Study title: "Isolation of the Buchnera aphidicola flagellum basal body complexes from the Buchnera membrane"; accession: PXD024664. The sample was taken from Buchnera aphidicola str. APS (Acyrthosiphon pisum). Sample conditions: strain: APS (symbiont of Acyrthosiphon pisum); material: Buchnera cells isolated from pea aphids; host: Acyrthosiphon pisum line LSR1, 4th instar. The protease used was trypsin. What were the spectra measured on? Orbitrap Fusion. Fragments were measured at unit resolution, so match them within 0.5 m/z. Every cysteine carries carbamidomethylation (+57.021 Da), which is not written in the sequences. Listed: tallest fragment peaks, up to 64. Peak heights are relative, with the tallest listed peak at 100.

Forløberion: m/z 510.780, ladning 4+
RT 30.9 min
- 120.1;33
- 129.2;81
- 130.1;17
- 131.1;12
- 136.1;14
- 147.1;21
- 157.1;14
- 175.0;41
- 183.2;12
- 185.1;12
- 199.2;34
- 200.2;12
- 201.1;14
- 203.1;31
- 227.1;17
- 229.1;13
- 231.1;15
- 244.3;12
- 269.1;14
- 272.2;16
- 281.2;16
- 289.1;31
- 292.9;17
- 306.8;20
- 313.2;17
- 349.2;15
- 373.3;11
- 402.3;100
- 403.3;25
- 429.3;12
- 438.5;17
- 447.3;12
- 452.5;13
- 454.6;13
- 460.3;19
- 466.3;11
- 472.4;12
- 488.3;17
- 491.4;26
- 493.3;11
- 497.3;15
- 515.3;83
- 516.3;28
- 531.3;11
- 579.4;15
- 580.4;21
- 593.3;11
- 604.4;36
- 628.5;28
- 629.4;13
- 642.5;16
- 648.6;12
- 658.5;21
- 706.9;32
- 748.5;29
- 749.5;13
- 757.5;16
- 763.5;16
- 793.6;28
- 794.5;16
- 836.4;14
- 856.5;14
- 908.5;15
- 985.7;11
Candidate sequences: {"SDKPSPISDKEVEIIINR": 0.99}
PTMs: none
Elemental formula: C88H150N24O31
Cleavages seen: 9 of 17
Protein match: Transcription termination/antitermination protein NusG (nusG, P57151)
Residues: 97-114
Labelled peaks:
  157.1 y1-H2O
  175.0 y1 or a2
  185.1 b2-H2O
  203.1 b2
  272.2 y2-NH3
  289.1 y2
  306.8 b6++
  313.2 b3-H2O
  402.3 y3
  403.3 y3 isotope
  493.3 y8++
  497.3 b5-H2O or y4-H2O
  515.3 y4 or b5
  628.5 y5
  629.4 y5 isotope
  642.5 b12++
  658.5 y11++
  706.9 b13++
  757.5 y6
  763.5 y13++ or b14++
  856.5 y7
  985.7 y8